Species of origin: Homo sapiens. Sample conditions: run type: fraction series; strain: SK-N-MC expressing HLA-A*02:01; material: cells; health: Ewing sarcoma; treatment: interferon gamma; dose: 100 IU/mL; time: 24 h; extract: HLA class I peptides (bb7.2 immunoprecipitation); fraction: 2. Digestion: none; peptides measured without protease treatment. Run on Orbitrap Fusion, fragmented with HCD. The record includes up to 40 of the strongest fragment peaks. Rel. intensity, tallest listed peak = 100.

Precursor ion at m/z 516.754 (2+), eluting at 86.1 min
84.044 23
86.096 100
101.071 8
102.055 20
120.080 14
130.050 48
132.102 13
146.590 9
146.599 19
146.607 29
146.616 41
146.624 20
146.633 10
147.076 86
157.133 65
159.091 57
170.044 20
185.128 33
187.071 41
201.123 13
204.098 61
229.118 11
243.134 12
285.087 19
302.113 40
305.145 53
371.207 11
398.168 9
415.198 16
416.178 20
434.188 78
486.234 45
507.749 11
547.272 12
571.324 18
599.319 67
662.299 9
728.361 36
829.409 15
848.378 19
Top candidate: ALWDIETGQ
Certainty: 99%
Modified residues: none
Molecular formula: C46H69N11O16
Calculated mass: 1031.4924 Da
Backbone bonds with an ion: 7 of 8
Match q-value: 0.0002
Ions assigned:
84.044 → immonium E-18
86.096 → immonium L/I
101.071 → immonium Q
102.055 → immonium E
130.050 → y1-17
147.076 → y1
157.133 → a2
159.091 → immonium W
185.128 → b2
187.071 → y2-17
201.123 → int DI-28
204.098 → y2
229.118 → int DI
243.134 → int IE
302.113 → int WD
305.145 → y3
371.207 → b3
415.198 → int LWD
416.178 → y4-18
434.188 → y4
486.234 → b4
507.749 → p-18^2
547.272 → y5
571.324 → a5
599.319 → b5
662.299 → y6
728.361 → b6
829.409 → b7
848.378 → y7